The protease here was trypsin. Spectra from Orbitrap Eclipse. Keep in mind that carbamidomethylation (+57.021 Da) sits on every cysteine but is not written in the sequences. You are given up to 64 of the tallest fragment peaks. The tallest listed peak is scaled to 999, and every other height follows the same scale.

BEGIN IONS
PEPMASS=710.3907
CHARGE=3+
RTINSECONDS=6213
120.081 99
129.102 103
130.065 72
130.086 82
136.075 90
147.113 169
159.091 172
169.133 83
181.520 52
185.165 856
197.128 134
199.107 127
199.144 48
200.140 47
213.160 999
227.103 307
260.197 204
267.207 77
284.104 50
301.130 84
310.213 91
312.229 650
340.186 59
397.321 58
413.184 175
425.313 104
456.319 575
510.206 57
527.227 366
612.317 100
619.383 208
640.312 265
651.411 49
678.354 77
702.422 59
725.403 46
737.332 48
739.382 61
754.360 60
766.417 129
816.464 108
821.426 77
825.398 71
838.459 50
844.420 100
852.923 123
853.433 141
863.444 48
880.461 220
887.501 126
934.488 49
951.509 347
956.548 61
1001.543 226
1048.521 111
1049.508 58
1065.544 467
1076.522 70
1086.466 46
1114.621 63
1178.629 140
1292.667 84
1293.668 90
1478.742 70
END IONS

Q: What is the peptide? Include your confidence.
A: LVVLPEWNINANM(+15.99)YPVLK
P(correct): 99%

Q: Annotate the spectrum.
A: 129.102 y1-18; 130.086 y1-17; 136.075 immonium Y; 147.113 y1; 159.091 immonium W; 169.133 internal-PV-28; 185.165 a2; 197.128 internal-PV; 199.107 internal-PE-28; 199.144 internal-VV; 213.160 b2; 227.103 internal-PE; 260.197 y2; 301.130 internal-WN; 310.213 internal-VLP; 312.229 b3; 340.186 internal-LPE; 397.321 a4; 413.184 internal-PEW; 425.313 b4; 456.319 y4; 527.227 internal-PEWN; 619.383 y5; 640.312 internal-PEWNI; 651.411 b6; 702.422 y6-64; 766.417 y6; 816.464 y7-64; 844.420 y14-17^2+; 852.923 y14^2+; 863.444 y7-17; 880.461 y7; 887.501 y8-64; 1001.543 y9-64; 1048.521 y9-17; 1065.544 y9; 1114.621 y10-64; 1178.629 y10; 1292.667 y11; 1293.668 y11 isotope; 1478.742 y12

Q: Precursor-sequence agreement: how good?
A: A theoretical m/z of 710.3870 puts the error at +5.2 ppm.

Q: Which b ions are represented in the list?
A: b2, b3, b4 and b6.

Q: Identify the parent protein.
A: Tryptophan--tRNA ligase, cytoplasmic (TGME49_288360, A0A125YPR4), residues 191 to 208; it is shared, with other genes numbering 1.

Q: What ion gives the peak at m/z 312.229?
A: The peak at m/z 312.229 comes from b3, that is, the first 3 residues (LVV), charge 1+.